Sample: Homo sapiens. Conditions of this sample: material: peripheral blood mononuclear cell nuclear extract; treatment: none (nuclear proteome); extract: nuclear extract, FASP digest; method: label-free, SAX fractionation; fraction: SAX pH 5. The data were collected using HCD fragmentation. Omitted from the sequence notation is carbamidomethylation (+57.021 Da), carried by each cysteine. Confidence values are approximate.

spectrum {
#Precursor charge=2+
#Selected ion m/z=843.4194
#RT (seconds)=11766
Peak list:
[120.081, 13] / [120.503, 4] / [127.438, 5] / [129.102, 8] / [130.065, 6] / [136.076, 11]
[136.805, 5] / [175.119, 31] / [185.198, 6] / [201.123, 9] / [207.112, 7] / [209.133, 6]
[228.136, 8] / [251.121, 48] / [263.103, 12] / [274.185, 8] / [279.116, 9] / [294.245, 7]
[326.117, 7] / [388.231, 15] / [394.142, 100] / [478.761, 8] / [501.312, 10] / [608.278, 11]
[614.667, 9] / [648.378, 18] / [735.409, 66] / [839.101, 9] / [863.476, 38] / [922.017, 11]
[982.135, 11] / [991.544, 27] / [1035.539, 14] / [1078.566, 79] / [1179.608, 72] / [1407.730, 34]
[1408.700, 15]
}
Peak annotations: 120.081 [imm F] | 175.119 [y1] | 228.136 [internal LN] | 251.121 [a2] | 263.103 [internal FD] | 274.185 [y2] | 279.116 [b2] | 388.231 [y3] | 394.142 [b3] | 501.312 [y4] | 608.278 [b5] | 648.378 [y5] | 735.409 [y6] | 863.476 [y7] | 991.544 [y8] | 1078.566 [y9] | 1179.608 [y10] | 1407.730 [y12]
Leading candidate: MFDLTSQQSFLNVR
Confidence in the match: confident, 99%
PTMs: none
Calculated monoisotopic mass: 1684.8243 Da
Precursor error: -0.0 ppm
Matched intensity: 79%
Source protein: Ras-related protein Rab-27B (RAB27B, O00194)
Order not shown by the fragments: M1-F2